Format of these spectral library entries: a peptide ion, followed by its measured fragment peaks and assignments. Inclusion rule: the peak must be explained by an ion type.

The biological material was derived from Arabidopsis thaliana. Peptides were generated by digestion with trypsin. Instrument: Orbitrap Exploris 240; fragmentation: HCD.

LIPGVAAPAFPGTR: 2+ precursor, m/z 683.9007
1140.618 : 212 = y12
1043.565 : 128 = y11
986.540 : 64 = y10
887.477 : 383 = y9
816.441 : 333 = y8
745.401 : 999 = y7
648.346 : 41 = y6
570.813 : 192 = y12++
430.243 : 80 = y4
396.225 : 247 = int PGVAA
325.188 : 281 = int PGVA
268.166 : 34 = int IPG
254.151 : 343 = int PGV
228.136 : 39 = int GVA
227.178 : 51 = b2
199.181 : 190 = a2
175.119 : 79 = y1
155.082 : 385 = int PG
120.081 : 169 = imm F
Estimated probability: 0.99